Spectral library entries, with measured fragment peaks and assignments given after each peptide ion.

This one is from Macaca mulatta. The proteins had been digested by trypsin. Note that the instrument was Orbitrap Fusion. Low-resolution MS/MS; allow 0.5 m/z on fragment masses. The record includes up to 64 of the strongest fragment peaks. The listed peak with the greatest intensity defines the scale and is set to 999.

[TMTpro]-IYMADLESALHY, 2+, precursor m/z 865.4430
1411.8 : 999 b10
775.0 : 848 b11++
898.6 : 569 b5
1140.7 : 278 b7
761.0 : 244
640.9 : 238
832.5 : 231 y7
775.5 : 191
1312.6 : 184 y11
1280.7 : 182 b9-H2O
1412.7 : 180 b10 13C
1298.7 : 180 b9
506.3 : 175
1101.1 : 158
1101.6 : 157
783.5 : 148 b4
1413.1 : 136
806.5 : 133
605.3 : 133
1011.6 : 129 b6
1095.3 : 126
856.5 : 124 parent-H2O++
1113.5 : 113
1095.9 : 113
1102.1 : 109
590.3 : 108 y5
805.5 : 108
319.2 : 101 y2
899.5 : 97 b5 13C
570.8 : 96
776.0 : 89
784.0 : 87
1568.7 : 86
1111.7 : 86
752.5 : 85
712.4 : 85 b3
761.5 : 84
921.7 : 80
641.4 : 76
1573.8 : 76
833.4 : 73 y7 13C
893.8 : 72
751.5 : 72
1049.4 : 72
765.9 : 71
892.2 : 71
571.4 : 70
784.4 : 70
975.4 : 69
451.5 : 68
418.4 : 67 b1
856.8 : 67
750.9 : 66
776.5 : 65
1072.5 : 64
1094.7 : 63
807.5 : 63
766.5 : 60
931.1 : 59
1012.6 : 59 b6 13C
895.4 : 58
1574.8 : 57
614.4 : 56
677.3 : 55
P(correct): 0.99

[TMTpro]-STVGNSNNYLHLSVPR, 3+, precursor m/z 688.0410
708.5 : 999 y6
679.9 : 813
458.3 : 667 y4
746.4 : 644 b11++
621.3 : 631 b9++
571.5 : 614 y5
676.9 : 550
747.0 : 533
887.1 : 499 b14-H2O++
821.6 : 493 y7
792.2 : 464
802.9 : 425 b12++
592.4 : 374 b3
896.1 : 352 b14++
953.1 : 346
709.5 : 345 y6 13C
887.6 : 320
670.5 : 316
621.8 : 303
622.4 : 302
895.5 : 287
846.5 : 271 b13++
479.8 : 263
953.6 : 261
676.4 : 259
950.6 : 258
954.0 : 251
682.5 : 246
794.5 : 241
951.1 : 240
679.1 : 233
613.5 : 233
565.9 : 232
952.6 : 227
803.5 : 226
952.2 : 225
822.6 : 222 y7 13C
539.8 : 220 b8++
813.7 : 207
951.7 : 192
679.5 : 186
682.0 : 183
863.3 : 167
354.7 : 166 y6++
672.4 : 165
896.5 : 162
763.5 : 153 b5
737.9 : 151
1078.6 : 150 b8
650.4 : 150 y11++
649.5 : 149 b4
451.3 : 148
984.6 : 147 y8
480.2 : 144
1354.8 : 143 b10
371.2 : 143 y3
1241.6 : 142 b9
572.4 : 142 y5 13C
765.3 : 141
847.0 : 140
837.5 : 140 b13-H2O++
666.8 : 138
540.3 : 138
954.5 : 132
P(correct): 0.99